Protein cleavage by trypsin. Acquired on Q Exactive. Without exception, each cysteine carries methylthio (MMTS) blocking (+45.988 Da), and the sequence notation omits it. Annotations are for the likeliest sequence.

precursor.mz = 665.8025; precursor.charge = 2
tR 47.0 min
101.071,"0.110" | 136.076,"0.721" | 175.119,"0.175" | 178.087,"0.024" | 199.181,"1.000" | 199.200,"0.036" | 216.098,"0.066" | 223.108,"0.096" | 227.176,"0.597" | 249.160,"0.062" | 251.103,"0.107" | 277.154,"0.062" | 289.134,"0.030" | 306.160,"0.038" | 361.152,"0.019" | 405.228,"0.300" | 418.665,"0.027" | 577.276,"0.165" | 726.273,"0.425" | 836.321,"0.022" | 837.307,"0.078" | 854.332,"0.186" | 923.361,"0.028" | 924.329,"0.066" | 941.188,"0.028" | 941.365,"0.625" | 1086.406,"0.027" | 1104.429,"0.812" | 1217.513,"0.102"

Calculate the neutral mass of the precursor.
Neutral mass: 1329.590 Da; formula: (m/z − 1.00728) × 2.

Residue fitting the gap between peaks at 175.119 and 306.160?
Observed 131.041, residue mass 131.040, matched to methionine (M).

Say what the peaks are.
175.119  y1 +R
306.160  y2 +M
405.228  y3 +V
577.276  y5 +GD
726.273  y6 +C
854.332  y7 +Q
941.365  y8 +S
1104.429  y9 +Y
1217.513  y10 +L
227.176  b2 +IL
289.134  y2-NH3
836.321  y7-H2O
837.307  y7-NH3
418.665  y7-H2O(2+)
923.361  y8-H2O
199.181  a2
216.098  internal SQ
223.108  internal YS-CO
249.160  internal LY-CO
251.103  internal YS
277.154  internal LY
101.071  immonium Q
136.076  immonium Y

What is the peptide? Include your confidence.
ILYSQCGDVMR - almost certain, 99%

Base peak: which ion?
The peak at m/z 199.181 comes from a2, that is, the first 2 residues (IL), charge 1+, minus CO.

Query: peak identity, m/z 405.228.
m/z 405.228 is y3: the last 3 residues (VMR), charge 1+.

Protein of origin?
Myosin light polypeptide 6 (Myl6, Q60605), residues 27 to 37.